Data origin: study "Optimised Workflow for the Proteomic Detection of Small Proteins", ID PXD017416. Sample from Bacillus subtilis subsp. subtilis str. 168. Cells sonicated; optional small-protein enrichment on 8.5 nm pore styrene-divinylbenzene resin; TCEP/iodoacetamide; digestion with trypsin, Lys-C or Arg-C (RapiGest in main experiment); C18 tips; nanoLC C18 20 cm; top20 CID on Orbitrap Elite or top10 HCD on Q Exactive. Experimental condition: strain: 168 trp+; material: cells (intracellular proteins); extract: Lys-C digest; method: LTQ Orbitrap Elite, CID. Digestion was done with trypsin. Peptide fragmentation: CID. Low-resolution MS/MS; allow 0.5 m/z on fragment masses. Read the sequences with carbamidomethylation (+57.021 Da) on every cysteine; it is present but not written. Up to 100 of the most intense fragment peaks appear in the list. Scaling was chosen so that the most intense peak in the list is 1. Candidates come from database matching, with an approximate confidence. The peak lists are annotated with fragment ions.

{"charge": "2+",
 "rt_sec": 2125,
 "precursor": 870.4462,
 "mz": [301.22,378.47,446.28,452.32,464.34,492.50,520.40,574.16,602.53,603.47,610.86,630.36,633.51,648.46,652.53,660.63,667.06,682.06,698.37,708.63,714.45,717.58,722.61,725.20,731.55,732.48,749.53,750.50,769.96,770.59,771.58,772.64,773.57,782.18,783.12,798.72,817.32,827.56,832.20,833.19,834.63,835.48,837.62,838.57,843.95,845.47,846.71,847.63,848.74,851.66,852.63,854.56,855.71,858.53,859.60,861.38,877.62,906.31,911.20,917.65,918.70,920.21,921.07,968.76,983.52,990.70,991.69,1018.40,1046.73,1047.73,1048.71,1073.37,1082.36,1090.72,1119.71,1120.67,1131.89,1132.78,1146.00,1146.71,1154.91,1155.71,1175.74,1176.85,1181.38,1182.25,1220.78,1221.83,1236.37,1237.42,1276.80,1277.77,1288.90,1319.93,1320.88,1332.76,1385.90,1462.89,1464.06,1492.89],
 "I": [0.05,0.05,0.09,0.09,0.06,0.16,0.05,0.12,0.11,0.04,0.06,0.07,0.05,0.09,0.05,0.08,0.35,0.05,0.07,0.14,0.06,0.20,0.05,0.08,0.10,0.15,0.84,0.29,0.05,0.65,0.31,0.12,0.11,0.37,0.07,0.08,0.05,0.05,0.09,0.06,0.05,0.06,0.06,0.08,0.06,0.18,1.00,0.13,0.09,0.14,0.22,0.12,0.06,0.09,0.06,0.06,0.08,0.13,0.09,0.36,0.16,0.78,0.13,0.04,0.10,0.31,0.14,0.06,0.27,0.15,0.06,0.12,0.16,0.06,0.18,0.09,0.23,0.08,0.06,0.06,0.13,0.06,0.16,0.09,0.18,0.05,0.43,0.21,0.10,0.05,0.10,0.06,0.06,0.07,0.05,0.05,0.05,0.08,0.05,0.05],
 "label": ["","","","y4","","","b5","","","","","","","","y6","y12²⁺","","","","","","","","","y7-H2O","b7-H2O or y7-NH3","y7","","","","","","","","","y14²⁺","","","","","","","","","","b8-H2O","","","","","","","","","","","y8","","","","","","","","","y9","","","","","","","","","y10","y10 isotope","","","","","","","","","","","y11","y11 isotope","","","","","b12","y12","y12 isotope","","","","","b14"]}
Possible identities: {"GSFEVTEIKPAEGFTK": "99%"}
Modifications: none
Molecular formula: C79H122N18O26
Error: +0.0 ppm
Matched intensity: 22%
Backbone bonds with an ion: 10 of 15
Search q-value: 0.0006
Source protein: Cadmium, zinc and cobalt-transporting ATPase (cadA, O32219)
Observed mass: 1738.878 Da